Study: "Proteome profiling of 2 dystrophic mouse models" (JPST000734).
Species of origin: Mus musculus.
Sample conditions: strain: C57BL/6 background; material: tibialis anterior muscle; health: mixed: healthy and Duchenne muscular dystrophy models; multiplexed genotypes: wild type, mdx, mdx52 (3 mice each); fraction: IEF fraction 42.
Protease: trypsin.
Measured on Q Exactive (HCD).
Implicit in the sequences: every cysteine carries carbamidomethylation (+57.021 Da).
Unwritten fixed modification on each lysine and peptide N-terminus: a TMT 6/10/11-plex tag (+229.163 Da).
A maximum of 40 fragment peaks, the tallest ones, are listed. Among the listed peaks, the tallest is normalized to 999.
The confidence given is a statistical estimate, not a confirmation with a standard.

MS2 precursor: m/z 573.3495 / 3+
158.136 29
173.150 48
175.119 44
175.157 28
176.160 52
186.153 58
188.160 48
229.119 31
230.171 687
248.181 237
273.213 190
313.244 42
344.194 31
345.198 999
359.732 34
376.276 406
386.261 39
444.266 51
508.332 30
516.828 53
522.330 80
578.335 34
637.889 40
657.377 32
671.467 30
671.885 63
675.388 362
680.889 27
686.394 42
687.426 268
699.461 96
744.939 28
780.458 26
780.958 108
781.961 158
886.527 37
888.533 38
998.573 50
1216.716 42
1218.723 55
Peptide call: N(deam)VEIKPSDK (prob. 99%)
Explained intensity: 68%
Organism: Mus musculus
Observed mass: 1717.027 Da
Stretches of unproven order: E3-I4, S7-D8
Matched peaks: internal-VE at 229.12; whole tag at 230.17; b1 at 345.20; y1 at 376.28; b2 at 444.27; y5++ at 516.83; b5++ at 522.33; y3 at 578.34; y7++ at 637.89; y4-H2O at 657.38; b8++ at 671.89; y4 at 675.39; b4 at 686.39; y8++ at 687.43; internal-VEIK at 699.46